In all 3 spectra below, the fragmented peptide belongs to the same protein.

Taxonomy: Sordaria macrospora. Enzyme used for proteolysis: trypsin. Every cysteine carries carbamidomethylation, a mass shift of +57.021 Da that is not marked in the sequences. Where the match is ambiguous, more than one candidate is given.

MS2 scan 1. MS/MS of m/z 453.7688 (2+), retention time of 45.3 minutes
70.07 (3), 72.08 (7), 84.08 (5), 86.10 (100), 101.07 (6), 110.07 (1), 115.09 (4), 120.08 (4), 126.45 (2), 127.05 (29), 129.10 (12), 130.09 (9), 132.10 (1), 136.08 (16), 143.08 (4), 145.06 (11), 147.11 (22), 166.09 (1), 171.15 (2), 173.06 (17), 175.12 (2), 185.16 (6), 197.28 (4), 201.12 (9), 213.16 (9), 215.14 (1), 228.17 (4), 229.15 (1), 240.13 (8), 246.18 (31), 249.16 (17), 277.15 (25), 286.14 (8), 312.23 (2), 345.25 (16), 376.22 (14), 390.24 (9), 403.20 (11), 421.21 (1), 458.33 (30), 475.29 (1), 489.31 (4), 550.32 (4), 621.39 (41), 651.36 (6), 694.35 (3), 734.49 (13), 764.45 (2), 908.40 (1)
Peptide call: GDLYLVVK, almost certain
Annotated peaks:
70.07 3 none
72.08 7 V immonium
84.08 5 K-NH3 immonium
86.10 100 L/I immonium
101.07 6 none
110.07 1 none
115.09 4 none
120.08 4 none
126.45 2 none
127.05 29 none
129.10 12 y1-H2O
130.09 9 y1-NH3
132.10 1 none
136.08 16 Y immonium
143.08 4 none
145.06 11 a2
147.11 22 y1
166.09 1 none
171.15 2 none
173.06 17 b2
175.12 2 none
185.16 6 int. LV-CO
197.28 4 none
201.12 9 none
213.16 9 int. LV
215.14 1 none
228.17 4 y2-H2O
229.15 1 y2-NH3
240.13 8 none
246.18 31 y2
249.16 17 int. LY-CO
277.15 25 int. LY
286.14 8 b3
312.23 2 int. LVV
345.25 16 y3
376.22 14 int. YLV
390.24 9 int. LYL
403.20 11 none
421.21 1 none
458.33 30 y4
475.29 1 int. YLVV
489.31 4 int. LYLV
550.32 4 none
621.39 41 y5
651.36 6 none
694.35 3 none
734.49 13 y6
764.45 2 none
908.40 1 none

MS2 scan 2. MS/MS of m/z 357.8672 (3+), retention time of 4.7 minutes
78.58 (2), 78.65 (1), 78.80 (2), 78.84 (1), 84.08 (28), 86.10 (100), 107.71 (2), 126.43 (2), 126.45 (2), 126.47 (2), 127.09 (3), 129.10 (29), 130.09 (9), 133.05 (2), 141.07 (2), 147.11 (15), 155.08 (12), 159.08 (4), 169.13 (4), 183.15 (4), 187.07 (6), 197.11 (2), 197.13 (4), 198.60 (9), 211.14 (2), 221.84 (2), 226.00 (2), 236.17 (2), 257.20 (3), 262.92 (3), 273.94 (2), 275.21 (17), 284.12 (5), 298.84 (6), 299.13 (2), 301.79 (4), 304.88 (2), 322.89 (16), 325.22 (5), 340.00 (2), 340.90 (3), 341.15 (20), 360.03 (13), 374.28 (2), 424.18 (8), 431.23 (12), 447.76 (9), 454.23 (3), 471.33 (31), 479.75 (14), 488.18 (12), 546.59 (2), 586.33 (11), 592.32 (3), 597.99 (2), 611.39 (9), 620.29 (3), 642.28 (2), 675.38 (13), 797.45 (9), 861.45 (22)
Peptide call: IPGEGM[Oxidation]PVKK, almost certain
Annotated peaks:
78.58 2 none
78.65 1 none
78.80 2 none
78.84 1 none
84.08 28 K-NH3 immonium
86.10 100 L/I immonium
107.71 2 none
126.43 2 none
126.45 2 none
126.47 2 none
127.09 3 int. PG-CO
129.10 29 y1-H2O
130.09 9 y1-NH3
133.05 2 none
141.07 2 none
147.11 15 y1
155.08 12 int. PG
159.08 4 int. GE-CO
169.13 4 int. PV-CO
183.15 4 a2
187.07 6 int. GE
197.11 2 none
197.13 4 int. PV
198.60 9 none
211.14 2 b2
221.84 2 none
226.00 2 none
236.17 2 y4 2+
257.20 3 y2-H2O
262.92 3 none
273.94 2 none
275.21 17 y2
284.12 5 int. PGE
298.84 6 none
299.13 2 none
301.79 4 none
304.88 2 none
322.89 16 none
325.22 5 int. PVK
340.00 2 none
340.90 3 none
341.15 20 int. PGEG
360.03 13 none
374.28 2 y3
424.18 8 none
431.23 12 y8 2+
447.76 9 y9-CH4SO 2+
454.23 3 b5
471.33 31 y4
479.75 14 y9 2+
488.18 12 int. PGEGM[Oxidation]
546.59 2 none
586.33 11 none
592.32 3 none
597.99 2 none
611.39 9 y6-CH4SO
620.29 3 none
642.28 2 none
675.38 13 y6
797.45 9 y8-CH4SO
861.45 22 y8

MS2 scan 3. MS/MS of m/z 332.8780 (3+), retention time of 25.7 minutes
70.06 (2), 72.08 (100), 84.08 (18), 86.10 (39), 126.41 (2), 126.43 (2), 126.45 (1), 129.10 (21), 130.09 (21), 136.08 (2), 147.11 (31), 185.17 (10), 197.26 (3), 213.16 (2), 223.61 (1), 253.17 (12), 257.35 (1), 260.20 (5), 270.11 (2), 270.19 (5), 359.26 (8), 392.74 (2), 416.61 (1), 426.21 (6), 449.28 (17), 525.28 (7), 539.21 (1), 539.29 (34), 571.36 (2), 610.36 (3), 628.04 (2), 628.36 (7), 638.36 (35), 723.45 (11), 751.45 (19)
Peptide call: VLRPGDVLK, almost certain
Annotated peaks:
70.06 2 P immonium
72.08 100 V immonium
84.08 18 K-NH3 immonium
86.10 39 L/I immonium
126.41 2 none
126.43 2 none
126.45 1 none
129.10 21 y1-H2O
130.09 21 y1-NH3
136.08 2 none
147.11 31 y1
185.17 10 a2
197.26 3 none
213.16 2 b2
223.61 1 none
253.17 12 b5-H2O 2+
257.35 1 none
260.20 5 y2
270.11 2 int. PGD
270.19 5 int. LR
359.26 8 y3
392.74 2 y7 2+
416.61 1 none
426.21 6 int. RPGD
449.28 17 y8 2+
525.28 7 none
539.21 1 none
539.29 34 none
571.36 2 none
610.36 3 a6
628.04 2 none
628.36 7 y6
638.36 35 b6
723.45 11 none
751.45 19 none

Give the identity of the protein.
Uncharacterized protein (SMACR_01899, A0A8S8ZZM3).

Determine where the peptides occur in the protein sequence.
VLRPGDVLK (319-327), IPGEGMPVKK (328-337), GDLYLVVK (342-349).

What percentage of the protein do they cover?
They account for 27 of the protein's 427 residues (6%).